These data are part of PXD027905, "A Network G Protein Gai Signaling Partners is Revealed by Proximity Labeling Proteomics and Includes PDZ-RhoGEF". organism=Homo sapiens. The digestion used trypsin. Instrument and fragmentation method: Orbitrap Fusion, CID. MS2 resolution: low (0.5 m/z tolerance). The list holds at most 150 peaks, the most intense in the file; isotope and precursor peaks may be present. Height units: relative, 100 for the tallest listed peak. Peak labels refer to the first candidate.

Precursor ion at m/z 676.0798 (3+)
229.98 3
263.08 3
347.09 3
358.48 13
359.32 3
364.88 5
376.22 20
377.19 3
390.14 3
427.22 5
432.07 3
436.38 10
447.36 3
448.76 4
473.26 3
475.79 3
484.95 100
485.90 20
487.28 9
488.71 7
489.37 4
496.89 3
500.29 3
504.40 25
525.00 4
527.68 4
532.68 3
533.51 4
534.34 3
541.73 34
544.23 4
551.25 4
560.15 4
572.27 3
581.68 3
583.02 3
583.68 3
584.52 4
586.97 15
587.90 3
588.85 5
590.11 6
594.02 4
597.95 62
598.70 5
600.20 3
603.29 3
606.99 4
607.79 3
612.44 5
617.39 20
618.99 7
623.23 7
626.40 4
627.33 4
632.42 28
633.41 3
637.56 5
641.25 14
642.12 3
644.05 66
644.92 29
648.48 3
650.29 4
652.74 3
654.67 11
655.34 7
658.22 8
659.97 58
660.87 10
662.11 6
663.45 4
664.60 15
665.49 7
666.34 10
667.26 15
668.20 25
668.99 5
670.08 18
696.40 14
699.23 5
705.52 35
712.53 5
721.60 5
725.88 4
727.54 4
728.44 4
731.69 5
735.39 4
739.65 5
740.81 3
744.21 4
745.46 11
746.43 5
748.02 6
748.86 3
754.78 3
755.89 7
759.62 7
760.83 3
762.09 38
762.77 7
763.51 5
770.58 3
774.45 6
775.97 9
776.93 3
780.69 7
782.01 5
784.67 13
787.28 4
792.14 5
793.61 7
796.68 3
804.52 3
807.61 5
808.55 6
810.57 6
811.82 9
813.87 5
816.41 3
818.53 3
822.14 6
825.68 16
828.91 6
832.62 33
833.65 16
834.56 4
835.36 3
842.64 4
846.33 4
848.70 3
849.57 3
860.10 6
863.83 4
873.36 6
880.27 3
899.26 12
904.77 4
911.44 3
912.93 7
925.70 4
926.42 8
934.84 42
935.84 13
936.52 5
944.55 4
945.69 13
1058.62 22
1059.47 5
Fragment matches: 376.22: y1 +K[+229.1629] | 504.40: y2 +Q | 617.39: y3 +L | 745.46: y4 +Q | 832.62: y5 +S | 945.69: y6 +L | 1058.62: y7 +I | 484.95: b4²⁺ | 541.73: b5²⁺ +I | 597.95: b6²⁺ +L | 641.25: b7²⁺ +S | 705.52: b8²⁺ +Q | 762.09: b9²⁺ +L | 487.28: y2-NH3 | 632.42: b7-H2O²⁺ | 696.40: b8-H2O²⁺ | 670.08: prec-H2O³⁺ | 377.19: y1 iso1 | 746.43: y4 iso1 | 833.65: y5 iso1 | 1059.47: y7 iso1
Suggested sequence: [+229.1629]-K[+229.1629]EHDILSQLQK[+229.1629]
Match probability: 99%
Theoretical neutral mass: 2025.2191 Da | Precursor mass error: -0.8 ppm | Share of listed intensity explained: 37% | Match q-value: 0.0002 | Measured neutral mass: 2025.218 Da | Order not shown by the fragments: K1-D4